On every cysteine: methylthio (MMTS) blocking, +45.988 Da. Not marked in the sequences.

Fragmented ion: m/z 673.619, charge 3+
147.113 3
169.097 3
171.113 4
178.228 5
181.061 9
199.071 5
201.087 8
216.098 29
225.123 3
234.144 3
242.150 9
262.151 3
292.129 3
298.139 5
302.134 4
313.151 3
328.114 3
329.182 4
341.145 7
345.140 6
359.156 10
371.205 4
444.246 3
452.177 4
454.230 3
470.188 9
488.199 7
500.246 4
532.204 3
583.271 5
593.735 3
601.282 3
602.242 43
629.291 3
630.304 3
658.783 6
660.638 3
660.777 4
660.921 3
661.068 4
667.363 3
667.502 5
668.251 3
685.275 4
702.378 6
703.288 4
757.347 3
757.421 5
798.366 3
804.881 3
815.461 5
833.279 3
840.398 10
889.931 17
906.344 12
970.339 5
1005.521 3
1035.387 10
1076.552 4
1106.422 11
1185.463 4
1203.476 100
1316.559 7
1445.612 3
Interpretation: SQEGTAEIPAECQEEHSK
ID confidence: 0.99
Modified residues: only the fixed ones
Calculated mass: 2017.8357 Da
Backbone bonds with an ion: 14 of 17
Organism: Mus musculus
Precursor neutral mass: 2017.835 Da
Peak annotations:
147.113 3 <y1>
169.097 3 <internal PA>
171.113 4 <unassigned>
178.228 5 <unassigned>
181.061 9 <unassigned>
199.071 5 <b2-NH3>
201.087 8 <internal AE>
216.098 29 <b2>
225.123 3 <unassigned>
234.144 3 <y2>
242.150 9 <unassigned>
262.151 3 <unassigned>
292.129 3 <unassigned>
298.139 5 <internal PAE>
302.134 4 <internal TAE>
313.151 3 <unassigned>
328.114 3 <b3-NH3>
329.182 4 <unassigned>
341.145 7 <unassigned>
345.140 6 <b3>
359.156 10 <internal EGTA>
371.205 4 <y3>
444.246 3 <unassigned>
452.177 4 <unassigned>
454.230 3 <unassigned>
470.188 9 <unassigned>
488.199 7 <unassigned>
500.246 4 <y4>
532.204 3 <unassigned>
583.271 5 <unassigned>
593.735 3 <unassigned>
601.282 3 <unassigned>
602.242 43 <y10^2+>
629.291 3 <y5>
630.304 3 <unassigned>
658.783 6 <y11^2+>
660.638 3 <unassigned>
660.777 4 <unassigned>
660.921 3 <unassigned>
661.068 4 <unassigned>
667.363 3 <unassigned>
667.502 5 <unassigned>
668.251 3 <unassigned>
685.275 4 <b7-H2O>
702.378 6 <unassigned>
703.288 4 <b7>
757.347 3 <y6>
757.421 5 <unassigned>
798.366 3 <b8-H2O>
804.881 3 <unassigned>
815.461 5 <unassigned>
833.279 3 <unassigned>
840.398 10 <unassigned>
889.931 17 <unassigned>
906.344 12 <y7>
970.339 5 <unassigned>
1005.521 3 <unassigned>
1035.387 10 <y8>
1076.552 4 <unassigned>
1106.422 11 <y9>
1185.463 4 <y10-H2O>
1203.476 100 <y10>
1316.559 7 <y11>
1445.612 3 <y12>

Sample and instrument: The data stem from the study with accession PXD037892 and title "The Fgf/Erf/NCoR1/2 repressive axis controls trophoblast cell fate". Taxonomy: Mus musculus. Sample details: strain: TSGFP trophoblast stem cell line; material: trophoblast stem cells; genotype: Tbl1x-3xFlag overexpression; treatment: PD0325901; dose: 3 µM; extract: anti-FLAG co-immunoprecipitation of nuclear extract, on-bead digest; method: Orbitrap Fusion Lumos. Peptides were generated by digestion with trypsin. Dissociation method: HCD.